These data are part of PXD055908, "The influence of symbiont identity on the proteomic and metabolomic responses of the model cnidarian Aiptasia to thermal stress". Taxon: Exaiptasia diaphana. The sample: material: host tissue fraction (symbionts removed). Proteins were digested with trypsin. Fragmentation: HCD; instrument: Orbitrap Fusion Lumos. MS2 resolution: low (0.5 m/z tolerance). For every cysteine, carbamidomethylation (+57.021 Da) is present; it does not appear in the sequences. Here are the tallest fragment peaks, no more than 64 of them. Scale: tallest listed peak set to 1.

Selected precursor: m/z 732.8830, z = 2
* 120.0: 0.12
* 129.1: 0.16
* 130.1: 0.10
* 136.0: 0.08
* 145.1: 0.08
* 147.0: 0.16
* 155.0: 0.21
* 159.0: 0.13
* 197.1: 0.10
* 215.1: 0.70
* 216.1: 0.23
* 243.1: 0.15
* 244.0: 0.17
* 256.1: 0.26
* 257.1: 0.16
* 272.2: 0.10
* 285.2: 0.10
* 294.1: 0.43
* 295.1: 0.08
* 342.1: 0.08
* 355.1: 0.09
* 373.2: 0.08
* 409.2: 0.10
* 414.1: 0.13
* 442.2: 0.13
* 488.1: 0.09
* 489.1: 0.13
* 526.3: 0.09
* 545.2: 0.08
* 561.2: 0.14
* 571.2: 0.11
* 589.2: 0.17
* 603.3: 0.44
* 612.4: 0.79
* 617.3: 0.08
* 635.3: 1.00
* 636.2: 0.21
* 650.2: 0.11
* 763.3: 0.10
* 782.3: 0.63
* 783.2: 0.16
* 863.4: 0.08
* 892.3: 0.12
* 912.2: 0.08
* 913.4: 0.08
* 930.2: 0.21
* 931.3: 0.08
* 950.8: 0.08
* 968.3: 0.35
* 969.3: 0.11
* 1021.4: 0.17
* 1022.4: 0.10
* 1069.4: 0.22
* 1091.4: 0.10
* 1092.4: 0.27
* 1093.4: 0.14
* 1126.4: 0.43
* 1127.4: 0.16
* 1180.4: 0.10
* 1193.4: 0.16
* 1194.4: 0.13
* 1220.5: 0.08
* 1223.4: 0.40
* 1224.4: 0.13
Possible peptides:
1) TGLTAEEIDQLFK: 99%
Elemental formula: C65H105N15O23
Explained intensity: 26%
Source protein: EF-hand domain-containing protein (A0A913X2K3)
Protein positions: 71-83
Species: Exaiptasia diaphana
Neutral mass: 1463.751 Da
Residues the ladder does not order: T1-G2, Q10-L11
Explained peaks: y2 at 294.1; y9 at 1092.4; b9 at 930.2; a3 at 244.0; y8 at 1021.4; y10 at 1193.4; y1-H2O at 129.1; y1 at 147.0; y9 13C at 1093.4; y10 13C at 1194.4; b2 at 159.0; imm. F at 120.0; y7 at 892.3; y5 at 650.2; b3 at 272.2; y8 13C at 1022.4; y6 at 763.3; b4-H2O at 355.1; a6 at 545.2; b9 13C at 931.3; b4 or y6-H2O(2+) at 373.2; b9-H2O at 912.2